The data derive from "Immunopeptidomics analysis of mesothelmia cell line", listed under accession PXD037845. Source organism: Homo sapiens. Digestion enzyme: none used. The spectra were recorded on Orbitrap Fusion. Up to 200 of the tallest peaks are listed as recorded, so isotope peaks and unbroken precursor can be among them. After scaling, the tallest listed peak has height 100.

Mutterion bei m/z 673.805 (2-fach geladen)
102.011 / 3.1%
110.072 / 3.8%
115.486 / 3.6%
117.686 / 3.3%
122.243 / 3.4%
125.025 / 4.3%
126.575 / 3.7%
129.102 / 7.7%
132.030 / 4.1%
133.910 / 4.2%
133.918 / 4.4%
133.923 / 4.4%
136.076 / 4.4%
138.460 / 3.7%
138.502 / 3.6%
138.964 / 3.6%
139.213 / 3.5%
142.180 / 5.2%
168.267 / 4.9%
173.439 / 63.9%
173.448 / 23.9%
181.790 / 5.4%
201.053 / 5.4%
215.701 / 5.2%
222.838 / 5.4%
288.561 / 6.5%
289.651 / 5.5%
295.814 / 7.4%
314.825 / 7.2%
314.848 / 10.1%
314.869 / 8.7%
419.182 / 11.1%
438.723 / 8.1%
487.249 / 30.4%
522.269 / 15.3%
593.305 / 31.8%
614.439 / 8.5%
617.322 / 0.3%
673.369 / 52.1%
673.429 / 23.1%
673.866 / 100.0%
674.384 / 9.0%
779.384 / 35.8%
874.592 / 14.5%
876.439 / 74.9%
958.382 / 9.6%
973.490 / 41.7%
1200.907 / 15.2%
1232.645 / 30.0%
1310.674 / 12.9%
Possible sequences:
1) EEDPPWAPRSY: 99%
Calculated monoisotopic mass: 1345.5939 Da | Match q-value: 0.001 | Protein match: Abl interactor 2 (ABI2, Q9NYB9) | Residues: 442-452 | Protein's organism: Homo sapiens
Assigned peaks:
mz,ion
876.439,y7+
973.490,y8+
779.384,y6+
593.305,y5+
487.249,y8++
522.269,y4+
438.723,y7++
136.076,Imm-Y